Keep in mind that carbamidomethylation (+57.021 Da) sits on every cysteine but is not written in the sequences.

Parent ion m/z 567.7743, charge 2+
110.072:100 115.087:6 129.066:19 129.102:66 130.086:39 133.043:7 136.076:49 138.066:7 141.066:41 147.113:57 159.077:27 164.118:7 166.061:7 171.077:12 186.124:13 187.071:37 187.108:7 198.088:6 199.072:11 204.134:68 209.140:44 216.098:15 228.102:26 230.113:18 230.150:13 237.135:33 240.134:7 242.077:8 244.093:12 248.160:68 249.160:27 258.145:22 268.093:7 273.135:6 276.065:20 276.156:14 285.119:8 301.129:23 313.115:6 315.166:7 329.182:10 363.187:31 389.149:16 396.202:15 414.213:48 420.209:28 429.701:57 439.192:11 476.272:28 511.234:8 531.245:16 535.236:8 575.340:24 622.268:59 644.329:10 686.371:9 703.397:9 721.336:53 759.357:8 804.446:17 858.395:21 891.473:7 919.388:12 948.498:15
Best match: LYHVSDSEGK [confident]
Modifications: none
Elemental formula: C49H75N13O18
Precursor mass error: -1.1 ppm
Explained intensity: 61%
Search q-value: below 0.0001
From protein: Villin-1 (Vil1, Q62468)
Order not fixed by the main ion series: S7-E8
Fragment assignments: 147.113 [y1], 204.134 [y2], 420.209 [y4], 535.236 [y5], 622.268 [y6], 721.336 [y7], 858.395 [y8], 429.701 [y8++], 511.234 [y9++], 414.213 [b3], 129.102 [y1-H2O], 130.086 [y1-NH3], 186.124 [y2-H2O], 187.108 [y2-NH3], 315.166 [y3-H2O], 396.202 [b3-H2O], 249.160 [a2], 159.077 [int EG-CO], 187.071 [int EG], 209.140 [int HV-CO], 237.135 [int HV], 273.135 [int YH-CO], 301.129 [int YH], 439.192 [int HVSD], 110.072 [imm H], 136.076 [imm Y]

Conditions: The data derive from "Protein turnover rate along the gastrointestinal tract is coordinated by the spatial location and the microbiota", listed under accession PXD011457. Source species: Mus musculus. Sample conditions: fraction: SAX fraction pH 3. Enzyme: trypsin. For these spectra the fragmentation method was HCD.